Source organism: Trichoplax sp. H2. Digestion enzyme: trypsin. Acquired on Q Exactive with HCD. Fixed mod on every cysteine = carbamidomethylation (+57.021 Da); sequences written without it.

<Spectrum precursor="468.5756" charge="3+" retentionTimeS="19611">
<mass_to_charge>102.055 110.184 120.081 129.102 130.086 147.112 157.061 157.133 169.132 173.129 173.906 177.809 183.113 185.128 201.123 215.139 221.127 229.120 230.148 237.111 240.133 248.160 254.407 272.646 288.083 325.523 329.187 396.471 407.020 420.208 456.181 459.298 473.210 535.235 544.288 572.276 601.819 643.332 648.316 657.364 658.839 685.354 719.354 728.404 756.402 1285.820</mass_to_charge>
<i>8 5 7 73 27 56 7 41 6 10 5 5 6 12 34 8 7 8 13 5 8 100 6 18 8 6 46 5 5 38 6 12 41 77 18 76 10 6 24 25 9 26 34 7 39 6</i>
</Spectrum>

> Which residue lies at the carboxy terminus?
K = lysine.

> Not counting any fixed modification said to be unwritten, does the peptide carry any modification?
No, there is none to report.

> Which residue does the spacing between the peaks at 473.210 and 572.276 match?
The separation is 99.066, consistent with valine (V) at residue mass 99.068.

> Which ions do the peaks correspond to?
y1 +K 147.112
y2 +T 248.160
y4 +GD 420.208
y5 +D 535.235
y6 +L 648.316
y7 +A 719.354
y11^2 601.819
y12^2 +N 658.839
b4 473.210
b4^2 237.111
b5 +V 572.276
b6 +I 685.354
b7 +A 756.402
y1-H2O 129.102
y1-NH3 130.086
y2-H2O 230.148
b4-NH3 456.181
a6 657.364
a7 728.404
internal IA-CO 157.133
internal IA 185.128
internal LD-CO 201.123
internal LD 229.120
internal DGD 288.083

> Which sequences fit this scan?
SNDRVIALDGDTK - very strong, 99%